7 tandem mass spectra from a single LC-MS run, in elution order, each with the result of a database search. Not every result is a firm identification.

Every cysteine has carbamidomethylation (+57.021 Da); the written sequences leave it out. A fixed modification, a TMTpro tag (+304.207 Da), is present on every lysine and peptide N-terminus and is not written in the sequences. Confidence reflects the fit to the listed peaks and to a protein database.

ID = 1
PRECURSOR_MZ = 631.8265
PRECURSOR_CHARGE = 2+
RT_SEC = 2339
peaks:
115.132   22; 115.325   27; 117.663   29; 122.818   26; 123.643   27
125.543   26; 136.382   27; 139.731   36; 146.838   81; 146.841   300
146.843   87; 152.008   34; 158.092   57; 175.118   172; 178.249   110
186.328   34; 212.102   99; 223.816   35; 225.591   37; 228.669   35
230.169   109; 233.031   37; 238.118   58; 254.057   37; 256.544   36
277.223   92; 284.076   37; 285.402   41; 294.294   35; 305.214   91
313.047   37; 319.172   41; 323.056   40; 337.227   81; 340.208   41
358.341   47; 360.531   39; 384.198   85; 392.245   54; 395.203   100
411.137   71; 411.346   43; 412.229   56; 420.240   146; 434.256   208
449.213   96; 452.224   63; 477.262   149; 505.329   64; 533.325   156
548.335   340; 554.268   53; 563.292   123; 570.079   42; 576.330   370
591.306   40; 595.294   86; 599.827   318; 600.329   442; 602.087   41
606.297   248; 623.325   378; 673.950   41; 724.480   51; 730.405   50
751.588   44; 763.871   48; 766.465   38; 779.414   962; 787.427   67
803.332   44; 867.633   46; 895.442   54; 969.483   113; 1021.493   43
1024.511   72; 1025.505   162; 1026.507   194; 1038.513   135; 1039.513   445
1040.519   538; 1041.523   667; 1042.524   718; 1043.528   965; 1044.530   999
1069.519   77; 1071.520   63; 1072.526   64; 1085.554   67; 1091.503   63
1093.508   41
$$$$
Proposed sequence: DGVPGGP[+15.9949]GMR 35% or DGVPGGPGM[+15.9949]R 5%
Annotated peaks (top candidate): 158.09: y1-NH3, 175.12: y1, 305.21: intact tag, 392.25: a1, 420.24: b1, 477.26: b2, 548.34: a3, 576.33: b3, 730.41: b5, 787.43: b6

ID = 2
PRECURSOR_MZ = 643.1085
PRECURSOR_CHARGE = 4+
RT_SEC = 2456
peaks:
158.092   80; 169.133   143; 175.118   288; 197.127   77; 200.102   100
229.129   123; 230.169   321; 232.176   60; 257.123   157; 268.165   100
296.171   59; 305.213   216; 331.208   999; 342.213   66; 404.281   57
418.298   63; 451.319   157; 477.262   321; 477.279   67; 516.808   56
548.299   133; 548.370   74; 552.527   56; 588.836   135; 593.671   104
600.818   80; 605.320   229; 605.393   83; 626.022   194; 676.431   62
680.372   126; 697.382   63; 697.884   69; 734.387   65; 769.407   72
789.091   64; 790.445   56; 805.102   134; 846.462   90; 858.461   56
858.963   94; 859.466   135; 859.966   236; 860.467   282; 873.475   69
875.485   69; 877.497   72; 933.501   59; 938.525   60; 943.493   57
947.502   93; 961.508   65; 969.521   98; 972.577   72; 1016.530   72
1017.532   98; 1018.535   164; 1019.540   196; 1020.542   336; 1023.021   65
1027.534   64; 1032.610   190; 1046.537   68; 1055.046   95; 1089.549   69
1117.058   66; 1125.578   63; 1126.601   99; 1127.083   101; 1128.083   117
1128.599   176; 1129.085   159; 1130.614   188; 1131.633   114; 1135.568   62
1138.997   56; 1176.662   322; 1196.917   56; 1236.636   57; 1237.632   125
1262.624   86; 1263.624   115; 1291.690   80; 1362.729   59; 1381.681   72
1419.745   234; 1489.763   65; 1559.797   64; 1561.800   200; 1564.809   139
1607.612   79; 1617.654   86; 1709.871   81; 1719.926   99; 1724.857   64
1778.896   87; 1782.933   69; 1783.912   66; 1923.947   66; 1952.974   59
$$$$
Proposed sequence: GDAGP[+15.9949]KGADGSPGKDGVR 90%
Annotated peaks: 158.09: y1-NH3, 175.12: y1, 305.21: intact tag, 331.21: y3, 477.26: b2, 516.81: y7++, 548.30: b3, 588.84: y9++, 605.32: b4, 697.38: b9++, 697.88: b9++ M+1, 769.41: b11++, 846.46: internal P[+15.9949]KGADG, 1032.61: y7, 1176.66: y9, 1291.69: y10, 1362.73: y11, 1419.75: y12

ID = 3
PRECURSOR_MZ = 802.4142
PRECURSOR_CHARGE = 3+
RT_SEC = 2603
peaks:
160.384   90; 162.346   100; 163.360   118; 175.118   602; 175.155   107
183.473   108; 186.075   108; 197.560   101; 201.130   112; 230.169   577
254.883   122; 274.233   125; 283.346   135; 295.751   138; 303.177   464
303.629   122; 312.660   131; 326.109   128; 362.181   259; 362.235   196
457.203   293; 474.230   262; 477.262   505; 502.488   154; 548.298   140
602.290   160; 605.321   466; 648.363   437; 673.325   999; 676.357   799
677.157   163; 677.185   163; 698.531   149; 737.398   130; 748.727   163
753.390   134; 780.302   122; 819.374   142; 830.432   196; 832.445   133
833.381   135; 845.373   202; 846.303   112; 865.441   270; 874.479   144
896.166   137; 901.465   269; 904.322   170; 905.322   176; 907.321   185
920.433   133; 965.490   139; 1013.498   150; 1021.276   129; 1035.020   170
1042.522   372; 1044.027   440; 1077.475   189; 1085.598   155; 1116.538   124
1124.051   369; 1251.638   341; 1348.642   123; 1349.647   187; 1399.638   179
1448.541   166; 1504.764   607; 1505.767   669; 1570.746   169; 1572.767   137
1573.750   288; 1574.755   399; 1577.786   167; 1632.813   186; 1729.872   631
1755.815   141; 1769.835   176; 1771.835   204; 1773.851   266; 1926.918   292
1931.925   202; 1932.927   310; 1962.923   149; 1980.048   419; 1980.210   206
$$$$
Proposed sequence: GDAGAPGAP[+15.9949]GGKGDAGAP[+15.9949]GER 70%
Annotated peaks: 175.12: y1, 362.24: b1, 457.20: y4-NH3, 474.23: y4, 477.26: b2, 548.30: b3, 602.29: y6, 605.32: b4, 648.36: a5, 673.33: y7, 676.36: b5, 830.43: b7, 832.45: internal P[+15.9949]GGKGD, 845.37: y9, 865.44: y16++, 901.47: b8, 1013.50: y20-H2O++, 1504.76: y13, 1505.77: y13 M+1, 1632.81: y15, 1729.87: y16

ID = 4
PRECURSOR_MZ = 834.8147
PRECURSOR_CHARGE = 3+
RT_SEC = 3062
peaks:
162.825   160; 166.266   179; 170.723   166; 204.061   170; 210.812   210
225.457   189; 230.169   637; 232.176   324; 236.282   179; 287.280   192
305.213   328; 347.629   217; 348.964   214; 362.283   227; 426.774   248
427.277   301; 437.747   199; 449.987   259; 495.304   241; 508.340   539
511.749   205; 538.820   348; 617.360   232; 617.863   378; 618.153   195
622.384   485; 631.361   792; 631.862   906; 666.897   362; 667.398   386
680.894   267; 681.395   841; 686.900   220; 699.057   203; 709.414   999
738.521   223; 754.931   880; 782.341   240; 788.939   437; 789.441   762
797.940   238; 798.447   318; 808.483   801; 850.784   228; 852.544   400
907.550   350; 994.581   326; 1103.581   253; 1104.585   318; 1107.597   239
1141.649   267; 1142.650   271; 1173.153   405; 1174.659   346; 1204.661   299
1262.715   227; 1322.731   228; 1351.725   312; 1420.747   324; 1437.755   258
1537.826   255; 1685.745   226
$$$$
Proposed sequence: KDHSGQVFSVVSNGK picked at isotope +1 99%
Annotated peaks: 305.21: intact tag, 426.77: b2++, 427.28: b2++ M+1, 495.30: b3++, 508.34: y2, 538.82: b4++, 622.38: y3, 631.36: b6++, 631.86: b6++ M+1, 680.89: b7++, 681.40: b7++ M+1, 709.41: y4, 788.94: b9-H2O++, 789.44: b9-H2O++ M+1, 797.94: b9++, 798.45: b9++ M+1, 808.48: y5, 852.54: b2, 907.55: y6, 994.58: y7, 1141.65: y8, 1142.65: y8 M+1

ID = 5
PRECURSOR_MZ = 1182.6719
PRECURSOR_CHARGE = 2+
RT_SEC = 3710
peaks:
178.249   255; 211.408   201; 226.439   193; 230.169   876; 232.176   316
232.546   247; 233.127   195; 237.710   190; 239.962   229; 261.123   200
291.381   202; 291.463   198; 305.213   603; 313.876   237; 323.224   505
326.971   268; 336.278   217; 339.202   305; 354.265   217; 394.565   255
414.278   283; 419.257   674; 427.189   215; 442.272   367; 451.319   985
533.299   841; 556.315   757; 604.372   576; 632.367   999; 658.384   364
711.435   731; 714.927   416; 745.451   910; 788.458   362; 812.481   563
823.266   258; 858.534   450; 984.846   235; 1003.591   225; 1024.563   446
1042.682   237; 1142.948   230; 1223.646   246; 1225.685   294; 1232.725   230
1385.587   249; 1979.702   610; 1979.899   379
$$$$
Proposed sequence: NNVILQP[+15.9949]LQPDTPYK 70%
Annotated peaks: 305.21: intact tag, 339.20: internal LQP, 419.26: b1, 451.32: y1, 533.30: b2, 604.37: a3, 632.37: b3, 711.44: y3, 745.45: b4, 812.48: y4, 858.53: b5, 1024.56: y6

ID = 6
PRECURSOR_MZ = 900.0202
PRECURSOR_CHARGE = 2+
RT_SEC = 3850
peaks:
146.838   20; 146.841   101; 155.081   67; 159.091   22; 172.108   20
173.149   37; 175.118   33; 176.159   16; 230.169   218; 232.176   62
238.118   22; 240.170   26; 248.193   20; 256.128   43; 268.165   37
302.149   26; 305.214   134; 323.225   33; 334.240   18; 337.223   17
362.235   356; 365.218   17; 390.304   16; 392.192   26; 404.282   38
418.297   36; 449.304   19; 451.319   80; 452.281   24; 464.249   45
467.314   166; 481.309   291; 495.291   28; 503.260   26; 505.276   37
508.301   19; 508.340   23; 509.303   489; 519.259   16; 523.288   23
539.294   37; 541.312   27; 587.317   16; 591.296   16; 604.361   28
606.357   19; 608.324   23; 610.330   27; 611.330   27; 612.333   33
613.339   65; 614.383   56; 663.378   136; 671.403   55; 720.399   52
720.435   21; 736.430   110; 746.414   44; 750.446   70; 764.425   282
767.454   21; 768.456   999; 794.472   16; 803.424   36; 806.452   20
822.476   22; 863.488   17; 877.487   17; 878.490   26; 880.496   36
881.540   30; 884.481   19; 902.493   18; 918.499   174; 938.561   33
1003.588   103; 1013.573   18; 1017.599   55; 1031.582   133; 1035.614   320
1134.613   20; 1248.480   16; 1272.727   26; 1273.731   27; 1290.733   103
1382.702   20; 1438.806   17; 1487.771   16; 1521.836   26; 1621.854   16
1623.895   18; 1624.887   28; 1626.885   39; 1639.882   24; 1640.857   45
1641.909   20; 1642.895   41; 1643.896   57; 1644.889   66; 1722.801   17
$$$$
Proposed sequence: no confident match

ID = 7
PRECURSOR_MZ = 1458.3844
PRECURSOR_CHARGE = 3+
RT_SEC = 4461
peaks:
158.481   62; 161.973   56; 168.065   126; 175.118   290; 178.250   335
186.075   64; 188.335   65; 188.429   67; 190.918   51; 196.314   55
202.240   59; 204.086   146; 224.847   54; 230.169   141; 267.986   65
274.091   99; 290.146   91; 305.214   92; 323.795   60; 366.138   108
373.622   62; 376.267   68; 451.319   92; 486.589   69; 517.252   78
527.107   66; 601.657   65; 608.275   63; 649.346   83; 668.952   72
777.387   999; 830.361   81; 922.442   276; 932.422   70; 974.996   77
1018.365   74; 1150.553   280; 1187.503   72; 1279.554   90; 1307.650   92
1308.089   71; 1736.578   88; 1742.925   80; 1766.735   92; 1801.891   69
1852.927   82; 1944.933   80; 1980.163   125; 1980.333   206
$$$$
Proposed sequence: SQETGDLDVGGLQETDKIIEVEEEQEDPYLNDR picked at isotope +1 60%
Annotated peaks: 175.12: y1, 290.15: y2, 305.21: intact tag, 649.35: b3, 777.39: y6, 922.44: b6, 1150.55: b8

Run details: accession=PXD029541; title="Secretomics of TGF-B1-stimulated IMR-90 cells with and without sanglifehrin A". The sample was taken from Homo sapiens. Conditions of this sample: strain: IMR-90; material: lung fibroblast culture supernatant (secretome); method: TMT multiplexed, Orbitrap Fusion Lumos; extract: tryptic peptides. The proteins were cleaved with trypsin.